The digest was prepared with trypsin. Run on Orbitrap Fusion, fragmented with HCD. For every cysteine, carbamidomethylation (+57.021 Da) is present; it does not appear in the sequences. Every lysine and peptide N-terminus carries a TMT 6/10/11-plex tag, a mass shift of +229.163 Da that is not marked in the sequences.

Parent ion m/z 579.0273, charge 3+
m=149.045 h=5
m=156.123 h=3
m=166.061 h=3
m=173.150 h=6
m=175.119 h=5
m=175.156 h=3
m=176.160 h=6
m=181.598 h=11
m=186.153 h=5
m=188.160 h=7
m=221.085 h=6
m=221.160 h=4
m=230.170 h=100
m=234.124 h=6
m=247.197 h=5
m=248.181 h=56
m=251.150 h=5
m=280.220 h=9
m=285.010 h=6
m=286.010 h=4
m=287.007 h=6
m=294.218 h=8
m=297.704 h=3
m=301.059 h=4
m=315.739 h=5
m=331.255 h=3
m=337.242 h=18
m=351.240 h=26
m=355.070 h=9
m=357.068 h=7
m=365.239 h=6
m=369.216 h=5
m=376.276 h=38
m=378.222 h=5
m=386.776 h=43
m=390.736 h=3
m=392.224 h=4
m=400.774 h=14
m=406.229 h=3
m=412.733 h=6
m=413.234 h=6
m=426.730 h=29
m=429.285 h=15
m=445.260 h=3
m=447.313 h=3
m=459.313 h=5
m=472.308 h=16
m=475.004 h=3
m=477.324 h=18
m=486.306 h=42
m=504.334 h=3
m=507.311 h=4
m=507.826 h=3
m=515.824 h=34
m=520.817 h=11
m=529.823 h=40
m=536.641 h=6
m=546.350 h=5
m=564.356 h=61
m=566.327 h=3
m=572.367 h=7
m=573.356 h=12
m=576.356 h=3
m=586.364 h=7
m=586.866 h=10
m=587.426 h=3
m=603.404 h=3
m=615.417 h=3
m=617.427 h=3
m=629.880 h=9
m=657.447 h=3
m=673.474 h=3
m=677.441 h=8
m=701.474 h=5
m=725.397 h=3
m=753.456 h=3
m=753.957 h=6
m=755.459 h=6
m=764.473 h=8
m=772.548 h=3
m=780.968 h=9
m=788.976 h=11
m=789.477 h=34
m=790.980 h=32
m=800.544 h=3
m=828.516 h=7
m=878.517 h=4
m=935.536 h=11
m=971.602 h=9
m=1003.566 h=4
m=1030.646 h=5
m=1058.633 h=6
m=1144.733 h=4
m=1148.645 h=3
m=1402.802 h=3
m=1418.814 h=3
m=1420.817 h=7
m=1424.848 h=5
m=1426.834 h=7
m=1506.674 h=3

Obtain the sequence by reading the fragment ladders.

Neutral mass 1734.060 Da (precursor m/z 579.0273, 3+).

y ladder, read from the C-terminal end, beginning with water plus a proton (19.018):
y1 376.276: +357.258 = K(+229.16)
y2 477.324: +101.048 = T
y3 564.356: +87.032 = S
y4 677.441: +113.085 = L/I
y5 764.473: +87.032 = S
y6 878.517: +114.044 = N
y7 935.536: +57.019 = G
y9 1148.645: +213.109 = a gap that fits G + R, or N + V (order open)
Mass difference, last y ion to MH+: 586.42 = K(+229.16) with the terminal +229.16

Beginning at a proton (1.007), read the b ions from the N-terminus:
b1 587.426: +586.419 = K(+229.16) with the terminal +229.16
b2 701.474: +114.048 = N
b3 800.544: +99.070 = V
b5 971.602: +171.058 = a gap that fits G + N (order open)
b6 1058.633: +87.031 = S

Peptide match KNVGNSISTK; calc. mass 1734.061 Da. The ladders do not distinguish L from I.

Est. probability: 99%
Fragment assignments: 230.170 [intact tag], 294.218 [b1++], 351.240 [b2++], 376.276 [y1], 400.774 [b3++], 429.285 [b4++], 459.313 [y2-H2O], 477.324 [y2], 486.306 [b5++], 520.817 [b6-H2O++], 529.823 [b6++], 546.350 [y3-H2O], 564.356 [y3], 573.356 [precursor-NH3+++], 586.364 [b7++], 586.866 [b7++ 13C], 587.426 [b1], 629.880 [b8++], 673.474 [a2], 677.441 [y4], 701.474 [b2], 764.473 [y5], 772.548 [a3], 800.544 [b3], 878.517 [y6], 935.536 [y7], 971.602 [b5], 1030.646 [a6], 1058.633 [b6], 1148.645 [y9]